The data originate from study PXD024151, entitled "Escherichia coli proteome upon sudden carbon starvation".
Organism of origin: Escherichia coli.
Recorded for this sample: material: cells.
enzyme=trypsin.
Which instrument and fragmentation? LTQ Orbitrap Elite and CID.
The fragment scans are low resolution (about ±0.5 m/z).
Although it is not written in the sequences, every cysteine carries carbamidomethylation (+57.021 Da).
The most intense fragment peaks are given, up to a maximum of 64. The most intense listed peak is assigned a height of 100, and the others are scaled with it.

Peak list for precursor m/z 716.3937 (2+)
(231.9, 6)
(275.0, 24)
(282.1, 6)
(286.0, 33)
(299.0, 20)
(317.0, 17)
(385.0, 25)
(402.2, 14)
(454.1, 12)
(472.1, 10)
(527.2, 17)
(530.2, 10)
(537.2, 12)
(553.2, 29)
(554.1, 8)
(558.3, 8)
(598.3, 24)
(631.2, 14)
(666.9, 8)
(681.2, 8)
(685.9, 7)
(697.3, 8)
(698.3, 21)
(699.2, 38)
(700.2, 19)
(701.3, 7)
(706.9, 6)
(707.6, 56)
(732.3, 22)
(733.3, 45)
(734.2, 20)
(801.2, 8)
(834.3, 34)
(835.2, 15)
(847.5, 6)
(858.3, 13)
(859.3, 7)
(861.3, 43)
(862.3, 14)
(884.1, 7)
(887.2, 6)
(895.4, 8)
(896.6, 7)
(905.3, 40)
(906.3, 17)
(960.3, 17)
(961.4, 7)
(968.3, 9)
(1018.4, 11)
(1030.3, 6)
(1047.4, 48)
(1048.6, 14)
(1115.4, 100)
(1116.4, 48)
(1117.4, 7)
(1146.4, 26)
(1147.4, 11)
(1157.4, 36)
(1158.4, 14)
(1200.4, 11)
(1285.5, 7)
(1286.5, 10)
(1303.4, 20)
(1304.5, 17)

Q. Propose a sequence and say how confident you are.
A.
  KGMPIATPVFDGAK 99%

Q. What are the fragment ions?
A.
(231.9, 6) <n/a>
(275.0, 24) <y3>
(282.1, 6) <n/a>
(286.0, 33) <n/a>
(299.0, 20) <b3-18>
(317.0, 17) <b3>
(385.0, 25) <n/a>
(402.2, 14) <n/a>
(454.1, 12) <n/a>
(472.1, 10) <n/a>
(527.2, 17) <b5>
(530.2, 10) <n/a>
(537.2, 12) <y5>
(553.2, 29) <n/a>
(554.1, 8) <n/a>
(558.3, 8) <y11^2>
(598.3, 24) <b6>
(631.2, 14) <n/a>
(666.9, 8) <n/a>
(681.2, 8) <b7-18>
(685.9, 7) <n/a>
(697.3, 8) <n/a>
(698.3, 21) <n/a>
(699.2, 38) <b7>
(700.2, 19) <b7+i>
(701.3, 7) <n/a>
(706.9, 6) <n/a>
(707.6, 56) <prec-18^2>
(732.3, 22) <n/a>
(733.3, 45) <y7>
(734.2, 20) <y7+i>
(801.2, 8) <n/a>
(834.3, 34) <y8>
(835.2, 15) <y8+i>
(847.5, 6) <n/a>
(858.3, 13) <n/a>
(859.3, 7) <n/a>
(861.3, 43) <n/a>
(862.3, 14) <n/a>
(884.1, 7) <n/a>
(887.2, 6) <y9-18>
(895.4, 8) <b9>
(896.6, 7) <n/a>
(905.3, 40) <y9>
(906.3, 17) <y9+i>
(960.3, 17) <n/a>
(961.4, 7) <n/a>
(968.3, 9) <n/a>
(1018.4, 11) <y10>
(1030.3, 6) <n/a>
(1047.4, 48) <n/a>
(1048.6, 14) <n/a>
(1115.4, 100) <y11>
(1116.4, 48) <y11+i>
(1117.4, 7) <n/a>
(1146.4, 26) <n/a>
(1147.4, 11) <n/a>
(1157.4, 36) <b11>
(1158.4, 14) <b11+i>
(1200.4, 11) <n/a>
(1285.5, 7) <n/a>
(1286.5, 10) <y13-17>
(1303.4, 20) <y13>
(1304.5, 17) <y13+i>